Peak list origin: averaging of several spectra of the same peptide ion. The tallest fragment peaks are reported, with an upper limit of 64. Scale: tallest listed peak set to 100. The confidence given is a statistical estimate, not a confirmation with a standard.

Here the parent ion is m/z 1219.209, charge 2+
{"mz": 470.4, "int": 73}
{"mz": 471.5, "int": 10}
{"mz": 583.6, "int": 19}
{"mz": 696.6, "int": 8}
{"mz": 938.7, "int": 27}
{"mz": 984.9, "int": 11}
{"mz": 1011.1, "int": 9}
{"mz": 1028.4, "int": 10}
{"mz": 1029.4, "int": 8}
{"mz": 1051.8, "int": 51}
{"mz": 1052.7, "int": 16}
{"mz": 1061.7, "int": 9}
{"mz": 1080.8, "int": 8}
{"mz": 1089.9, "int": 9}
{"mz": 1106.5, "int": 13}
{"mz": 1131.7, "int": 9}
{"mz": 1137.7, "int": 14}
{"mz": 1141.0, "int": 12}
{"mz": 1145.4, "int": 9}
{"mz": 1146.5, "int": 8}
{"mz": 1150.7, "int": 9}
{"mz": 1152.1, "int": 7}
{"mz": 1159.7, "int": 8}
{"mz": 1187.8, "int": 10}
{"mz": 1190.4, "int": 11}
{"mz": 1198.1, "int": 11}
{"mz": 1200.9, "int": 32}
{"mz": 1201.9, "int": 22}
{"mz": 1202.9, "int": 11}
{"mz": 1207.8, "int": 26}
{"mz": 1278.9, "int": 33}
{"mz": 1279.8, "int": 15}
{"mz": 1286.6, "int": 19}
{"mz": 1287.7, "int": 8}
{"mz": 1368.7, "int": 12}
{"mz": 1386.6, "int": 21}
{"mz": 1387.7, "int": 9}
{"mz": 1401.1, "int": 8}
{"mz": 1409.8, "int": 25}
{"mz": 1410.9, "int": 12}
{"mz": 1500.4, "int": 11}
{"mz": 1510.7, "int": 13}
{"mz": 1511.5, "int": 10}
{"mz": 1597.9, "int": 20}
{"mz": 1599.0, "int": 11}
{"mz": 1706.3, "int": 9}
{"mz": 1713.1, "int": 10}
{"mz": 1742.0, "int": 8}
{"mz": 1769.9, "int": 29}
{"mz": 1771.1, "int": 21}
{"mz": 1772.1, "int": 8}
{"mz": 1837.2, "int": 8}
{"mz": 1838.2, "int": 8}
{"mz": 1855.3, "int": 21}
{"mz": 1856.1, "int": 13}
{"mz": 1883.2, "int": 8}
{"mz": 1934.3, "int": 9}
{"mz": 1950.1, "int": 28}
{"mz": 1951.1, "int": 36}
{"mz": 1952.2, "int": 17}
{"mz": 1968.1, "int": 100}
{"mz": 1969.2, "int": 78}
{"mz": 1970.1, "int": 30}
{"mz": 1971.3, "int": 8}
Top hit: LLLQSLGDSTMAGVLNQLLPLIK (secure)
Elemental formula: C110H193N27O32S | Share of listed intensity explained: 68%
Ions assigned: y4 at 470.4; y4 isotope at 471.5; y5 at 583.6; y6 at 696.6; y8 at 938.7; b10 at 1028.4; b10 isotope at 1029.4; y9 at 1051.8; y9 isotope at 1052.7; y10 at 1150.7; b11 at 1159.7; y11 at 1207.8; y12 at 1278.9; y12 isotope at 1279.8; b14-H2O at 1368.7; b14 at 1386.6; b14 isotope at 1387.7; y13 at 1409.8; y13 isotope at 1410.9; y14 at 1510.7; y14 isotope at 1511.5; y15 at 1597.9; y15 isotope at 1599.0; y16 at 1713.1; b17 at 1742.0; y17 at 1769.9; y17 isotope at 1771.1; b18-H2O at 1837.2; b18-H2O isotope at 1838.2; y18 at 1883.2; b19-H2O at 1950.1; b19-H2O isotope at 1951.1; b19 at 1968.1; b19 isotope at 1969.2

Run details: Sample from Rattus norvegicus. The data were collected using CID fragmentation. Fragment m/z values are accurate only to about 0.5.